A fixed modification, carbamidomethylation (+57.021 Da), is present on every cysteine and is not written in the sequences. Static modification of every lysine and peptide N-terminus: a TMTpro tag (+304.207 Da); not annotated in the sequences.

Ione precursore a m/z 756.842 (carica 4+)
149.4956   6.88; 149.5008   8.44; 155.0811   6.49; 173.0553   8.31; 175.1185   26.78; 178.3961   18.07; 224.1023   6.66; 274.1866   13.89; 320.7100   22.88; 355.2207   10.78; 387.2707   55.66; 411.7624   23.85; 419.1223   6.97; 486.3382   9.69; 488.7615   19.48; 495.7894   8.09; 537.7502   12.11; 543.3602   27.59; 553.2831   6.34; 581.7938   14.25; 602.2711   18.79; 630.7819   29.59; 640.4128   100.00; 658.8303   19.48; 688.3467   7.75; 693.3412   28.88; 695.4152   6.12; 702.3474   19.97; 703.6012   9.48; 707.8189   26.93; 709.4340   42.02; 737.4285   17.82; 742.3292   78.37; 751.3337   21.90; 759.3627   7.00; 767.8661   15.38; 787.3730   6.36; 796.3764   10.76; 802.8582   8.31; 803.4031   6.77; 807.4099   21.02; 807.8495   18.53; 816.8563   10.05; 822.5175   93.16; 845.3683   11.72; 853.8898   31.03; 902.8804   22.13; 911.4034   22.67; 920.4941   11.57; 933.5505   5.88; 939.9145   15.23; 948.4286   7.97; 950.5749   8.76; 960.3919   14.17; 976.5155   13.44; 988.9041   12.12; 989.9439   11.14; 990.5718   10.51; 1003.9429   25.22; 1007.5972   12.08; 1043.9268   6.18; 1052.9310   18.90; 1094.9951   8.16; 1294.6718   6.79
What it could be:
1. FRSPS(ph)DEGPGSMGDDGQLS(ph)PGVLVR: moderate, 80%
2. FRS(ph)PSDEGPGSMGDDGQLS(ph)PGVLVR: very low, 20%
Protein match: Mitogen-activated protein kinase kinase kinase kinase 1 (MAP4K1, Q92918) | Position in protein: 403-427 | Neutral mass: 3023.339 Da
Fragment matches for the first candidate: 155.0811 (GP internal), 173.0553 (GD internal), 175.1185 (y1), 274.1866 (y2), 320.7100 (y6^2), 355.2207 (y7-H3PO4^2), 387.2707 (y3), 411.7624 (y8-H3PO4^2), 419.1223 (MGDD internal), 486.3382 (y4), 488.7615 (b6-H3PO4^2), 537.7502 (b6^2), 543.3602 (y5), 581.7938 (b8-H3PO4^2), 602.2711 (b7^2), 630.7819 (b8^2), 640.4128 (y6), 658.8303 (b10-H3PO4^2), 695.4152 (b3), 702.3474 (b11-H3PO4^2), 707.8189 (b10^2), 709.4340 (y7-H3PO4), 742.3292 (b11-H2O^2), 751.3337 (b11^2), 767.8661 (b12-H3PO4^2), 796.3764 (b13-H3PO4^2), 807.4099 (y7), 807.8495 (b12-H2O^2), 816.8563 (b12^2), 822.5175 (y8-H3PO4), 845.3683 (b13^2), 853.8898 (b14-H3PO4^2), 902.8804 (b14^2), 911.4034 (y18^2), 920.4941 (y8), 939.9145 (b16-H3PO4^2), 950.5749 (y9-H3PO4), 960.3919 (b15^2), 976.5155 (b6-H3PO4), 988.9041 (b16^2), 1003.9429 (b17-H3PO4^2), 1007.5972 (y10-H3PO4), 1043.9268 (b17-H2O^2), 1052.9310 (b17^2), 1294.6718 (y13-H3PO4)

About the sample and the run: Taxon: Homo sapiens. Sample details: extract: phosphopeptide enrichment (Fe-NTA). Digestion of the proteins employed trypsin. Data were collected with HCD fragmentation on Orbitrap Fusion Lumos.